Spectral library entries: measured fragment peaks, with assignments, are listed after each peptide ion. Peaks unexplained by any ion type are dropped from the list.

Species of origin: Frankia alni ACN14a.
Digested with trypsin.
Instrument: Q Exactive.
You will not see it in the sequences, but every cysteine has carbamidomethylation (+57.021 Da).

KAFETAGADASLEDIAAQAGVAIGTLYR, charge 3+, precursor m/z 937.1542
200.103 20 AQ internal
201.124 20 SL internal
229.119 14 DI internal
516.244 15 b_11-H2O^2
609.337 53 y_5
648.329 23 b_6
703.825 22 b_14^2
722.425 34 y_6
776.390 18 b_8
793.461 51 y_7
892.542 19 y_8
931.469 17 precursor-NH3^3
949.549 100 y_9
962.468 20 b_10
1020.584 62 y_10
1049.504 29 b_11
1148.650 38 y_11
1219.673 40 y_12
1273.687 18 y_13-NH3
1290.711 33 y_13
1406.649 46 b_14
1519.749 16 b_15
Match confidence: 0.99

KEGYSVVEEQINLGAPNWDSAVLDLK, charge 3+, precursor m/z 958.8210
260.197 19 y_2
342.202 7 LDL internal
387.149 7 EEQ internal
488.310 14 y_4
513.206 14 PNWD internal
587.378 11 y_5
629.328 42 y_11^2
664.332 15 b_6
745.449 21 y_7
763.397 22 b_7
860.474 20 y_8
892.443 16 b_8
1021.485 14 b_9
1046.553 22 y_9
1149.542 32 b_10
1160.595 15 y_10
1234.634 9 a_11
1257.648 100 y_11
1262.623 15 b_11
1328.679 11 y_12
1376.672 13 b_12
1385.708 41 y_13
1612.834 8 y_15
1617.812 16 b_15
Match confidence: 0.99